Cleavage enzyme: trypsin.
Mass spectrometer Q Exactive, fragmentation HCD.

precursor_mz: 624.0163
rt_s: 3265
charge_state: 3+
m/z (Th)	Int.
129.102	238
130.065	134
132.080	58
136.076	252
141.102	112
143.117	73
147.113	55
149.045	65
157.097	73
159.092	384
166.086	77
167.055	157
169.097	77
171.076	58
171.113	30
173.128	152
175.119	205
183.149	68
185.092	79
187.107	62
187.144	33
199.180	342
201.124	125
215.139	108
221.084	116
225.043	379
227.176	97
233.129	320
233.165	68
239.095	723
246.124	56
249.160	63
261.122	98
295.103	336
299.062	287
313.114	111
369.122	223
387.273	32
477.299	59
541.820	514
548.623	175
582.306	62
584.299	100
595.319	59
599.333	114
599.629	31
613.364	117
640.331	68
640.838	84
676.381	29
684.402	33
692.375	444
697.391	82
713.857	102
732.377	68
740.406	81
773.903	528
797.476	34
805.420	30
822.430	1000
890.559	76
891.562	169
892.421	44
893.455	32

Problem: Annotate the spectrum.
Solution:
- y1 +R, 175.119
- y3 +VL, 387.273
- y5 +PE, 613.364
- y6 +A, 684.402
- y8^2 +RI, 477.299
- y9^2 +E, 541.820
- y10^2 +N[Deamidated], 599.333
- y11^2 +W, 692.375
- y12^2 +Y, 773.903
- y13^2 +P, 822.430
- y13^3, 548.623
- b2 +LL, 227.176
- a2, 199.180
- int(AP-28), 141.102
- int(AP), 169.097
- int(PY-28), 233.129
- int(PY), 261.122
- immonium Y, 136.076
- immonium W, 159.092

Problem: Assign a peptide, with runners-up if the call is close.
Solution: LLPYWN[Deamidated]ERIAPEVLR, 99%